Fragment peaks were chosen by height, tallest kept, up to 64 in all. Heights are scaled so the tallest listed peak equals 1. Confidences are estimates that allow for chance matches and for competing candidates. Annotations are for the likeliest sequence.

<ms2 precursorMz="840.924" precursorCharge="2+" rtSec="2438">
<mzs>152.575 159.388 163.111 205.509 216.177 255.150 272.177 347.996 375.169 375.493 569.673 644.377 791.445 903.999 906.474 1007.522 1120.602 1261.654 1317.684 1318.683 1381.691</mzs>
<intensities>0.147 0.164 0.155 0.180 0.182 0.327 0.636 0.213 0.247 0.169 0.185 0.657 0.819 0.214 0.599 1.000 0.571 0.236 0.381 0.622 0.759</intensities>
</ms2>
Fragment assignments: 644.377 is y6, 791.445 is y7 +F, 906.474 is y8 +N[Deamidated], 1007.522 is y9 +T, 1120.602 is y10 +L, 1381.691 is y13 +GGM[Oxidation], 1317.684 is y13-CH4SO, 272.177 is a2, 375.169 is internal LGGM[Oxidation]
Rank 1: WLGGM[Oxidation]LTN[Deamidated]FPTIASR
Conf.: strong
Mods: oxidation on M5 and deamidation on N8; Chemical formula: C76H117N19O22S; Matched intensity: 67%; Cleavages seen: 6 of 14; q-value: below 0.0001; Species: Ferrimicrobium acidiphilum; Stretches of unproven order: W1-L2, G3-M5, P10-R15

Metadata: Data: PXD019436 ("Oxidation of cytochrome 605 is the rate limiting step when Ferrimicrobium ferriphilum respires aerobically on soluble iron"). Sample species: Ferrimicrobium acidiphilum DSM 19497. Experimental condition: strain: DSM 19497; material: cells. Enzyme: trypsin. Setup: Orbitrap Fusion, HCD.